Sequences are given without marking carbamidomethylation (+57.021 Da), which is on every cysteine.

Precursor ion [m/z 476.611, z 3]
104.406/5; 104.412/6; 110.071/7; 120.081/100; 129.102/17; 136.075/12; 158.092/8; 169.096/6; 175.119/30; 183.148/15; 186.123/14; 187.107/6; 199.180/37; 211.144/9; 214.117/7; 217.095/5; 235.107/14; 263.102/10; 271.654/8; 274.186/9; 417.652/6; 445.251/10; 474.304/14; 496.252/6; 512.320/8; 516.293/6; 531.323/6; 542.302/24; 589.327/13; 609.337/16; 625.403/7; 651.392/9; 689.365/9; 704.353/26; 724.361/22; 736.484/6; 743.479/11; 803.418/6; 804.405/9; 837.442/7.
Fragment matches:
- y(1)-NH3+, 158.092
- b(2)-NH3+, 169.096
- y(1)+, 175.119
- b(2)+, 186.123
- y(2)+, 274.186
- y(4)+, 474.304
- b(5)+, 512.320
- y(5)+, 589.327
- b(6)+, 625.403
- y(6)+, 704.353
- y(7)+, 803.418
Possible sequences:
- GKNVLLVDDSIVR | 0.99
Mods: none
Formula: C62H110N18O20
Calculated monoisotopic mass: 1426.8144 Da
Share of listed intensity explained: 26%
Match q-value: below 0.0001
Source protein: Amidophosphoribosyltransferase (purF, A0ABR4RI67)
Location: 360-372
Taxon: Bordetella bronchiseptica
Neutral mass: 1426.811 Da
Probable second peptide in the scan: LIDLGTYR, charge 2, m/z 475.77; its peaks: y(4)+ 496.252, y(5)+ 609.337, y(6)+ 724.361, y(7)+ 837.442

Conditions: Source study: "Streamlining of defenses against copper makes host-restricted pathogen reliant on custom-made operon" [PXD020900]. This sample is of Bordetella bronchiseptica origin. Sample conditions: material: cells; medium: Stainer-Scholte medium. Peptides were generated by digestion with trypsin. Spectrometer: Q Exactive.